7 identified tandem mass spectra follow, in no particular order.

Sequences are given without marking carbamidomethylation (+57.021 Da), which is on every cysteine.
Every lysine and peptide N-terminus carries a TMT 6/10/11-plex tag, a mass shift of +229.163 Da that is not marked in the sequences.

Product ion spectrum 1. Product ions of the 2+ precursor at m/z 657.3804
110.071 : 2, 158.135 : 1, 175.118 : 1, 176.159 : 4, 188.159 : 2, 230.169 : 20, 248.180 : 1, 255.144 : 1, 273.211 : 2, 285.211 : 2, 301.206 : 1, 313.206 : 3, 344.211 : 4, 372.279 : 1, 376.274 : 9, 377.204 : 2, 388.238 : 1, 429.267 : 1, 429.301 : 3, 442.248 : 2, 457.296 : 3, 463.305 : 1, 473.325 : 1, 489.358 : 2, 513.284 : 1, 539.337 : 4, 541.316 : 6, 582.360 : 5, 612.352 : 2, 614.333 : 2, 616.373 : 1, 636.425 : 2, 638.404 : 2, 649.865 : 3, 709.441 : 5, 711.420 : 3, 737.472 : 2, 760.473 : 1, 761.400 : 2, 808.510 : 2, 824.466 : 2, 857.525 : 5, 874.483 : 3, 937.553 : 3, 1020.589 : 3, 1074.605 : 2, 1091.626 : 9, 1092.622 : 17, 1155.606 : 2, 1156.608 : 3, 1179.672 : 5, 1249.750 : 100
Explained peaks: 230.169 is cleaved tag | 376.274 is y1 | 377.204 is b1 | 442.248 is b2-64 | 489.358 is y2 | 513.284 is b3-64 | 614.333 is b4-64 | 636.425 is y3 | 737.472 is y4 | 761.400 is b5-64 | 808.510 is y5 | 874.483 is b6-64 | 937.553 is y6
Ranked matches:
1. M(ox)EATFIK | highly likely
2. M(ox)LDAVYK | less likely
Modified residues: oxidation on M1 | Formula: C54[13C]8H102N10[15N]2O16S | Mass error: -0.3 ppm

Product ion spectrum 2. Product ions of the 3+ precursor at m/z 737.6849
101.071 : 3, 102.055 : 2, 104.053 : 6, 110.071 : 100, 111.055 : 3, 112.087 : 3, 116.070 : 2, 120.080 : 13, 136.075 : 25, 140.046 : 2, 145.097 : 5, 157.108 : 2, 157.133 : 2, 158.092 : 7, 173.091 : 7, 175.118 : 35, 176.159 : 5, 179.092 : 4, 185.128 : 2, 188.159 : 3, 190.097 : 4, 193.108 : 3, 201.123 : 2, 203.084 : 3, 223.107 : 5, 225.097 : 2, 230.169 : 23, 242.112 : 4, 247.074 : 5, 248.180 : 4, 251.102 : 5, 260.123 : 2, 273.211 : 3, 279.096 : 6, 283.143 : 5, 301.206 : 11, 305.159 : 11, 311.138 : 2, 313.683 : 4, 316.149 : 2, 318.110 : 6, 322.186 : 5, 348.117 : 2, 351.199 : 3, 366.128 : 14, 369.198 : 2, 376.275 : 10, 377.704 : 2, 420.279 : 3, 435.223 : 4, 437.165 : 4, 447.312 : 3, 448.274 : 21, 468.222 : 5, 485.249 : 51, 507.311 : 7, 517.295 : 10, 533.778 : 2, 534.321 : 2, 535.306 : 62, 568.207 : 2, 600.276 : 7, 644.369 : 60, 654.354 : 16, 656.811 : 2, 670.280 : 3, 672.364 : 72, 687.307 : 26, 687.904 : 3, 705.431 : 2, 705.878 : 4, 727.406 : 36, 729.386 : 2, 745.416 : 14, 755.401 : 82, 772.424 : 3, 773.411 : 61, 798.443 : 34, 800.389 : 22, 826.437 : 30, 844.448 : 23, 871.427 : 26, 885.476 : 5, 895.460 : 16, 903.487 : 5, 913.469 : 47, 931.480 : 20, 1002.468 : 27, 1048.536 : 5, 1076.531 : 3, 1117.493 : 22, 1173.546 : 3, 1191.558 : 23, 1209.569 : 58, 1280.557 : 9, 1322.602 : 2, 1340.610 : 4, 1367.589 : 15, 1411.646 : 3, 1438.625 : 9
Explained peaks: 104.053 is imm. M | 110.071 is imm. H | 112.087 is imm. R-17 | 120.080 is imm. F | 136.075 is imm. Y | 145.097 is internal-TA-28 | 157.108 is y1-18 | 157.133 is internal-AI-28 | 158.092 is y1-17 | 173.091 is internal-TA | 175.118 is y1 | 185.128 is internal-AI | 201.123 is internal-IS | 203.084 is internal-MA | 223.107 is internal-SY-28 | 225.097 is internal-SH | 230.169 is cleaved tag | 242.112 is internal-TAS-18 | 247.074 is internal-DM | 251.102 is internal-SY | 260.123 is internal-TAS | 273.211 is a1 | 279.096 is internal-YD | 283.143 is internal-YF-28 | 301.206 is b1 | 305.159 is y2-17 | 311.138 is internal-YF | 316.149 is internal-ISD | 318.110 is internal-DMA | 322.186 is y2 | 348.117 is internal-SYD-18 | 366.128 is internal-SYD | 420.279 is a2 | 437.165 is internal-ASYD | 448.274 is b2 | 468.222 is y3-17 | 485.249 is y3 | 507.311 is a3 | 517.295 is b3-18 | 535.306 is b3 | 600.276 is y4 | 644.369 is a4 | 654.354 is b4-18 | 670.280 is y5-17 | 672.364 is b4 | 687.307 is y5 | 745.416 is a5 | 755.401 is b5-18 | 773.411 is b5 | 800.389 is y6 | 826.437 is b6-18 | 844.448 is b6 | 871.427 is y7 | 903.487 is a7 | 913.469 is b7-18 | 931.480 is b7 | 1002.468 is y8 | 1076.531 is b8-18 | 1117.493 is y9 | 1191.558 is b9-18 | 1209.569 is b9 | 1280.557 is y10 | 1322.602 is b10-18 | 1340.610 is b10 | 1367.589 is y11 | 1411.646 is b11 | 1438.625 is y12
Ranked matches:
1. AFSHTASYDMAISDYFR | almost certain
Modified residues: only the fixed ones | Formula: C97[13C]4H144N23[15N]O30S | Mass error: +1.1 ppm

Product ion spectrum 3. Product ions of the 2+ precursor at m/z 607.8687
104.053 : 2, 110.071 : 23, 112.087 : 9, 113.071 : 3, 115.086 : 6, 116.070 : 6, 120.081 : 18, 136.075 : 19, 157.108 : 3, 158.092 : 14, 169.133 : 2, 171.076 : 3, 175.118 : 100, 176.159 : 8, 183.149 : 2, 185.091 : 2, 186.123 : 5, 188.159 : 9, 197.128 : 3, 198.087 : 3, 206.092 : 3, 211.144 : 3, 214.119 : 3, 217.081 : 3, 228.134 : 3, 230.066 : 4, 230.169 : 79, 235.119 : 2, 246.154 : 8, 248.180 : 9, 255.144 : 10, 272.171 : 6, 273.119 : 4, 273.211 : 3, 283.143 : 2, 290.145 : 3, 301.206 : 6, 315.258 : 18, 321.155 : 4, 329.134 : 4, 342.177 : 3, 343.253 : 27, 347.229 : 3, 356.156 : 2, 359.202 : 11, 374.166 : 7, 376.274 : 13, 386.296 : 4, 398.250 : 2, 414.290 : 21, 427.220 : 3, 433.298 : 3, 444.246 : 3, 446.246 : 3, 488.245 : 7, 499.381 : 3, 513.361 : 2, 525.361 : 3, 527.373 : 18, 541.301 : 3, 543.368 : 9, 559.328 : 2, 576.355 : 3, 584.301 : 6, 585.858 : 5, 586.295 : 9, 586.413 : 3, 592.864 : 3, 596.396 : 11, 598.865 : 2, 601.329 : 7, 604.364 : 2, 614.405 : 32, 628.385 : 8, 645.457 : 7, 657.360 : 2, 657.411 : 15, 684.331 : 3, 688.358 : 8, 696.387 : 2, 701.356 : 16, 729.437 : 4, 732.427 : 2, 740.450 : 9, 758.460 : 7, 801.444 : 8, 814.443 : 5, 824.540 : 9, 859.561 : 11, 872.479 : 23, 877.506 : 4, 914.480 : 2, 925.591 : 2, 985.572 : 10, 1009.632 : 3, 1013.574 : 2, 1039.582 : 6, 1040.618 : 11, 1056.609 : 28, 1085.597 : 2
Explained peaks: 112.087 is imm. R-17 | 157.108 is y1-18 | 158.092 is y1-17 | 175.118 is y1 | 230.169 is cleaved tag | 273.119 is y2-17 | 290.145 is y2 | 315.258 is a1 | 343.253 is b1 | 374.166 is y3-17 | 386.296 is a2 | 414.290 is b2 | 427.220 is internal-PLTD | 499.381 is a3 | 527.373 is b3 | 584.301 is y5-17 | 586.413 is a4 | 596.396 is b4-18 | 598.865 is precursor-18(2+) | 601.329 is y5 | 614.405 is b4 | 688.358 is y6 | 801.444 is y7 | 824.540 is b6 | 872.479 is y8 | 925.591 is b7 | 1040.618 is b8
Ranked matches:
1. LALSPLTDR | almost certain
Modified residues: only the fixed ones | Formula: C51[13C]4H96N13[15N]O16 | Mass error: -0.4 ppm

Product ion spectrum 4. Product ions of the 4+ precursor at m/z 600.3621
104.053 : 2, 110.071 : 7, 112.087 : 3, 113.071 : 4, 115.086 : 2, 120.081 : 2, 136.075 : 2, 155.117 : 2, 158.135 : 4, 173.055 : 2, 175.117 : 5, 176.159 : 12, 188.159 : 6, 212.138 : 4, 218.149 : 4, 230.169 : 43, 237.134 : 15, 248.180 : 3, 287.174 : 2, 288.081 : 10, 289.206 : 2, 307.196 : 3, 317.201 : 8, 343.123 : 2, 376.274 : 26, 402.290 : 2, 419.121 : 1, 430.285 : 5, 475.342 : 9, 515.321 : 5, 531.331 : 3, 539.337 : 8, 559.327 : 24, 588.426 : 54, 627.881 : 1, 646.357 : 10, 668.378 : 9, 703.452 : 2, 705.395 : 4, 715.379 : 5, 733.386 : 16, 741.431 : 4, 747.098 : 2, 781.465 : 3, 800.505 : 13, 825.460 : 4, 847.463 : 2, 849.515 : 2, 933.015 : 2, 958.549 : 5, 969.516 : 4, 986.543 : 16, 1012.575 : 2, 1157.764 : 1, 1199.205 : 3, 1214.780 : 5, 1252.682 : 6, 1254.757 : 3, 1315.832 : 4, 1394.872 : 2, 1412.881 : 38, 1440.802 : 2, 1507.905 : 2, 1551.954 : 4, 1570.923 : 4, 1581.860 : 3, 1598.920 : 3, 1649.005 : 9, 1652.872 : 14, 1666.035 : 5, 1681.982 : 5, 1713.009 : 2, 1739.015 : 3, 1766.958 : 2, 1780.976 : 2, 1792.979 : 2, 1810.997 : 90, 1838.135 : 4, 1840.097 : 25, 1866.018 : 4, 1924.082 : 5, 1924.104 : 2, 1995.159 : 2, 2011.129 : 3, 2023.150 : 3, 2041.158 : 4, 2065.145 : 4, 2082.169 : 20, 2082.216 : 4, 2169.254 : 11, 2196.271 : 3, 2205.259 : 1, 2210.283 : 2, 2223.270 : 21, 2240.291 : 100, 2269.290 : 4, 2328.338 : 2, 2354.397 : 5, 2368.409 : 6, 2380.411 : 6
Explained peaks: 112.087 is imm. R-17 | 230.169 is cleaved tag | 289.206 is a1 | 317.201 is b1 | 376.274 is y1 | 402.290 is a2 | 430.285 is b2 | 475.342 is y2 | 531.331 is a3 | 559.327 is b3 | 588.426 is y3 | 646.357 is b4 | 703.452 is y4 | 705.395 is a5 | 715.379 is b5-18 | 733.386 is b5 | 800.505 is y5 | 825.460 is internal-PTGKPD | 958.549 is a7 | 969.516 is b7-17 | 986.543 is b7 | 1157.764 is y6 | 1214.780 is y7 | 1315.832 is y8 | 1394.872 is y9-18 | 1412.881 is y9 | 1551.954 is y10-17 | 1570.923 is a11 | 1598.920 is b11 | 1649.005 is y11-17 | 1666.035 is y11 | 1792.979 is b13-18 | 1810.997 is b13 | 1840.097 is y13 | 1924.082 is b14 | 1995.159 is a15 | 2023.150 is b15 | 2082.216 is y15
Ranked matches:
1. SIESSPRPTGKPDLVK | almost certain
Modified residues: only the fixed ones | Formula: C98[13C]12H187N24[15N]3O31 | Mass error: -0.3 ppm

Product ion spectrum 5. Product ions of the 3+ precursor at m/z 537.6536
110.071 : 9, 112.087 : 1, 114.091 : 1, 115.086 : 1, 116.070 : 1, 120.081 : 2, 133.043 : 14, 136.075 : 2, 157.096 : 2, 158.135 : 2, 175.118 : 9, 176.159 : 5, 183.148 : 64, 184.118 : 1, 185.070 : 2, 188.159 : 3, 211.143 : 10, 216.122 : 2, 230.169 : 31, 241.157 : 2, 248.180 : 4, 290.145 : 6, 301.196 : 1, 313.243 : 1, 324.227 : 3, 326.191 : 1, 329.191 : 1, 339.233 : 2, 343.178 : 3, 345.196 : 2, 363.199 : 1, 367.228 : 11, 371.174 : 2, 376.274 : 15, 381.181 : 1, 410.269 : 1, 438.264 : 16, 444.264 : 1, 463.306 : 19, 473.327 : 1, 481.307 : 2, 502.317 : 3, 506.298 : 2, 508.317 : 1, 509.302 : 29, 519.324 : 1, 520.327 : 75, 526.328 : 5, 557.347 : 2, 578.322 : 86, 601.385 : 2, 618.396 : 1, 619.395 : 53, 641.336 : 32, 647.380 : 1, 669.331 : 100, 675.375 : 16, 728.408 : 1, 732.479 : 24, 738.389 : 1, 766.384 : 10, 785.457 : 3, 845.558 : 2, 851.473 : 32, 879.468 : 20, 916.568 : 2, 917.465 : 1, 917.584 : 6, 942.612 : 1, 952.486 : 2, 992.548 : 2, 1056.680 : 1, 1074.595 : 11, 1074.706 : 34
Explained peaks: 110.071 is imm. H | 133.043 is imm. C(cam) | 157.096 is internal-VG | 183.148 is internal-PI-28 | 184.118 is b1(2+) | 211.143 is internal-PI | 230.169 is cleaved tag | 301.196 is y4-18(2+) | 324.227 is internal-PII | 339.233 is a1 | 367.228 is b1 | 371.174 is internal-CPI | 376.274 is y1 | 410.269 is a2 | 438.264 is b2 | 463.306 is y2 | 481.307 is a3 | 502.317 is y3-18 | 509.302 is b3 | 520.327 is y3 | 601.385 is y4-18 | 619.395 is y4 | 641.336 is a4 | 669.331 is b4 | 732.479 is y5 | 738.389 is a5 | 766.384 is b5 | 845.558 is y6 | 851.473 is a6 | 879.468 is b6 | 942.612 is y7 | 992.548 is b7
Ranked matches:
1. HAACPIIVGSK | almost certain
Modified residues: only the fixed ones | Formula: C66[13C]8H125N17[15N]2O18S | Mass error: +0.6 ppm

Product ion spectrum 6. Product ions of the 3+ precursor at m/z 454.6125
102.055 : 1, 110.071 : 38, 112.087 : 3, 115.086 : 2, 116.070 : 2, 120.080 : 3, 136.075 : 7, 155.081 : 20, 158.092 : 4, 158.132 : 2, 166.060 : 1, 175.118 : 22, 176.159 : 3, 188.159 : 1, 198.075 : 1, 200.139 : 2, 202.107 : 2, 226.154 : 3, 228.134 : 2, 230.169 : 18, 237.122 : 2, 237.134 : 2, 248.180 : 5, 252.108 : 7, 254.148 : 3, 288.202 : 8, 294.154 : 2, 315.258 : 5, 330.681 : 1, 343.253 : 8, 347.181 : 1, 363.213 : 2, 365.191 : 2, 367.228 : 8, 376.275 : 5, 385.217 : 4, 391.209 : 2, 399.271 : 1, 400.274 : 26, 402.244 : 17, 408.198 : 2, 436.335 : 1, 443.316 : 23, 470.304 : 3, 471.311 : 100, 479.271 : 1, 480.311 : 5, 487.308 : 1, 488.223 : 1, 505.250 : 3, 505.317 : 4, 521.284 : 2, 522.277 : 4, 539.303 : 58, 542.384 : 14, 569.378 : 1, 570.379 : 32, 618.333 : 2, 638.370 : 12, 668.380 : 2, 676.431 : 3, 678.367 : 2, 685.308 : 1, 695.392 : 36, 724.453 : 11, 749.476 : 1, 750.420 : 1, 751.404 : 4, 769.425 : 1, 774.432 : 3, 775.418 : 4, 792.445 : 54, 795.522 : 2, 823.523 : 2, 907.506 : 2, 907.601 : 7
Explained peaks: 110.071 is imm. H | 112.087 is imm. R-17 | 155.081 is internal-PG | 158.092 is y1-17 | 175.118 is y1 | 200.139 is internal-NL-28 | 228.134 is internal-NL | 230.169 is cleaved tag | 237.134 is internal-VH | 252.108 is internal-HN | 254.148 is internal-VPG | 288.202 is y2 | 294.154 is internal-GVH | 315.258 is a1 | 343.253 is b1 | 365.191 is internal-HNL | 385.217 is y3-17 | 391.209 is internal-PGVH | 400.274 is b2 | 402.244 is y3 | 408.198 is internal-GVHN | 443.316 is a3 | 471.311 is b3 | 505.250 is internal-PGVHN | 522.277 is y4-17 | 539.303 is y4 | 542.384 is a4 | 570.379 is b4 | 618.333 is internal-PGVHNL | 638.370 is y5 | 678.367 is y6-17 | 695.392 is y6 | 724.453 is b6 | 775.418 is y7-17 | 792.445 is y7 | 795.522 is a7 | 823.523 is b7
Ranked matches:
1. IGAVPGVHNLR | almost certain
Modified residues: only the fixed ones | Formula: C58[13C]4H105N18[15N]O15 | Mass error: +1.1 ppm

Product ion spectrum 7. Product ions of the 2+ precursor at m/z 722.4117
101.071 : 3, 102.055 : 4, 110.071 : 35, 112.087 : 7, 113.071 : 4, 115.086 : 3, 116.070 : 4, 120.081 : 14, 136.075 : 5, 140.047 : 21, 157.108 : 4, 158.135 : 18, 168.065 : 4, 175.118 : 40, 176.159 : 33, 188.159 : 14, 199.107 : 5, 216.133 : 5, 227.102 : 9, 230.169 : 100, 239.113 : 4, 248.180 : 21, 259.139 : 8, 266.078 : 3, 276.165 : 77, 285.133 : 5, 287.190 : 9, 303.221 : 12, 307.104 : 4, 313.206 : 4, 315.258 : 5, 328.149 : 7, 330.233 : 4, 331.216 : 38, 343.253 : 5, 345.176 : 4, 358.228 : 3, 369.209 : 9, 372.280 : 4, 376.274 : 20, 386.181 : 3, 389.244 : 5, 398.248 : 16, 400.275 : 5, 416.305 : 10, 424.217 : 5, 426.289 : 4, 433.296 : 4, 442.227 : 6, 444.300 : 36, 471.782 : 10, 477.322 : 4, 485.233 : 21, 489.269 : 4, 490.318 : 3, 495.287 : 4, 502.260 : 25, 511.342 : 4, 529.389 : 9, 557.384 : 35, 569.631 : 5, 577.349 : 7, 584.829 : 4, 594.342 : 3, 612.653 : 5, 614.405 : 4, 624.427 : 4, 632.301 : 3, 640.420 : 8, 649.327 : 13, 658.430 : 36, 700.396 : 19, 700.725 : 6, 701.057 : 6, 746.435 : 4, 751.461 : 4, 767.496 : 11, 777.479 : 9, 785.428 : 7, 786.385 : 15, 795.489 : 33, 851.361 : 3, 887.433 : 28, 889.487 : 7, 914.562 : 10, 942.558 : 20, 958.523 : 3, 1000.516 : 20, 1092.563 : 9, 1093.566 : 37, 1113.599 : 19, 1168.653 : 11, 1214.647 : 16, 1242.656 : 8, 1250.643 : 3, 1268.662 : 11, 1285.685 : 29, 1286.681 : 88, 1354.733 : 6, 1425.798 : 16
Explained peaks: 102.055 is imm. E | 110.071 is imm. H | 112.087 is imm. R-17 | 120.081 is imm. F | 157.108 is y1-18 | 175.118 is y1 | 199.107 is internal-PE-28 | 227.102 is internal-PE | 230.169 is cleaved tag | 239.113 is internal-TH | 259.139 is y2-17 | 276.165 is y2 | 285.133 is internal-HF | 303.221 is a1 | 328.149 is internal-PET | 331.216 is b1 | 386.181 is internal-THF | 389.244 is b5-18(2+) | 398.248 is b5(2+) | 416.305 is a2 | 426.289 is b2-18 | 444.300 is b2 | 471.782 is b6(2+) | 485.233 is y4-17 | 502.260 is y4 | 529.389 is a3 | 557.384 is b3 | 584.829 is b8(2+) | 632.301 is y5-17 | 640.420 is b4-18 | 649.327 is y5 | 658.430 is b4 | 767.496 is a5 | 777.479 is b5-18 | 786.385 is y6 | 795.489 is b5 | 887.433 is y7 | 914.562 is a6 | 942.558 is b6 | 1000.516 is y8 | 1113.599 is y9 | 1168.653 is b8
Ranked matches:
1. TLITHFPETR | almost certain
Modified residues: only the fixed ones | Formula: C63[13C]4H107N16[15N]O18 | Mass error: +0.3 ppm

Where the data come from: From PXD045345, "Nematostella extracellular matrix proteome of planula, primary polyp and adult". Organism of origin: Nematostella vectensis. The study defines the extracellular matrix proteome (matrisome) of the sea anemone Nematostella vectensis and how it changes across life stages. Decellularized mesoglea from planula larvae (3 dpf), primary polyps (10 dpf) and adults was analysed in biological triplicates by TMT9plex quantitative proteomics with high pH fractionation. The sample was digested using trypsin. Measurements were performed with Q Exactive as the instrument.